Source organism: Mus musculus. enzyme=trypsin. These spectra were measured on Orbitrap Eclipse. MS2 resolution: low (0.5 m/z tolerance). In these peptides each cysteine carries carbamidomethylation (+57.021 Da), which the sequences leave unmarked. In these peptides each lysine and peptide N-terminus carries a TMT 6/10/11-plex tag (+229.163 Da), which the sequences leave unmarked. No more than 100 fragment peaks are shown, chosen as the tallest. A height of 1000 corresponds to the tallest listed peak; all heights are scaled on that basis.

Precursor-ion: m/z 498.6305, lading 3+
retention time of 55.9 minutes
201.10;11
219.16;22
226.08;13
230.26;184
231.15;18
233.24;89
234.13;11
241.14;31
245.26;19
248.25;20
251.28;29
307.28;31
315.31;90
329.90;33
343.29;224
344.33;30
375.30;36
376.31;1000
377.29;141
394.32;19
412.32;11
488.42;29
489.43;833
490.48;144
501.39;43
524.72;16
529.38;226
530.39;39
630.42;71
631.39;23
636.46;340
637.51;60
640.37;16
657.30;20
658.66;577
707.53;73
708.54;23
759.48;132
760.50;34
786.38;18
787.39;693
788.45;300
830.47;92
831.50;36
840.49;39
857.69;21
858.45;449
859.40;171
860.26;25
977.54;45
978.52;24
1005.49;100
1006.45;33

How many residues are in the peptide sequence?
Its length is 8 residues.

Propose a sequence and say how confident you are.
LWEEAFLK (0.99)

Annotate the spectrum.
315.31 -> a1 | 343.29 -> b1 | 376.31 -> y1 | 377.29 -> y1 isotope | 489.43 -> y2 | 490.48 -> y2 isotope | 501.39 -> a2 | 529.38 -> b2 | 530.39 -> b2 isotope | 630.42 -> a3 | 636.46 -> y3 | 637.51 -> y3 isotope | 707.53 -> y4 | 708.54 -> y4 isotope | 759.48 -> a4 | 787.39 -> b4 | 788.45 -> b4 isotope | 830.47 -> a5 | 840.49 -> b5-H2O | 858.45 -> b5 | 859.40 -> b5 isotope | 1005.49 -> b6 | 1006.45 -> b6 isotope

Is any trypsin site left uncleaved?
No.